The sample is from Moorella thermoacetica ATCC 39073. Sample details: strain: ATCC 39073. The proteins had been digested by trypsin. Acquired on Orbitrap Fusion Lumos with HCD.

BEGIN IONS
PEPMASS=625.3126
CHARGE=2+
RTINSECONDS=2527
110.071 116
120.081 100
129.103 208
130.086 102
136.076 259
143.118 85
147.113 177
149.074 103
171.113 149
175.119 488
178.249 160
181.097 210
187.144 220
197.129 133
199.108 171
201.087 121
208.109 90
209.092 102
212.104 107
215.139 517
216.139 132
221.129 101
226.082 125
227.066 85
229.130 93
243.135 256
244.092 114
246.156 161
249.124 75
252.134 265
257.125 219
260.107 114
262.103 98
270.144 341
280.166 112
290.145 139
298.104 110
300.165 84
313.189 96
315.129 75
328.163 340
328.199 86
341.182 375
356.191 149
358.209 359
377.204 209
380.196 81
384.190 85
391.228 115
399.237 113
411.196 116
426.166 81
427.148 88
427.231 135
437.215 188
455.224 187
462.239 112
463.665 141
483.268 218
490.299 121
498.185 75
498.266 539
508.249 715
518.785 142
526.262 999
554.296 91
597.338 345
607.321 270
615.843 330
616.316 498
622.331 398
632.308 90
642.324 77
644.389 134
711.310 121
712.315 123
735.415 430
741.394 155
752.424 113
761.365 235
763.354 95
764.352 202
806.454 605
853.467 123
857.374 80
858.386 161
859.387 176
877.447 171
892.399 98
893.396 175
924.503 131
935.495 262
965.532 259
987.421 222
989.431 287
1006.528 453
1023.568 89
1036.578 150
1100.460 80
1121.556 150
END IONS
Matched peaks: y7 806.45, y1 175.12, y9 1006.53, y6 735.42, y5 622.33, y8 935.50, immonium Y 136.08, y2 246.16, y10 1121.56, b2-H2O 226.08, b2 244.09, b3-NH3 298.10, y2-NH3 229.13, b4-NH3 427.15, y3-NH3 328.20, b2-NH3 227.07, b4-H2O 426.17, b3 315.13, b5-NH3 498.19
Peptide call: QDAEALNYVAR
Conf.: 99%
PTMs: none
Mass error: +0.6 ppm
Share of listed intensity explained: 21%
Backbone bonds with an ion: 8 of 10
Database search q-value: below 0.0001
Protein's organism: Moorella thermoacetica
Neutral mass: 1248.611 Da
Stretches of unproven order: N7-V9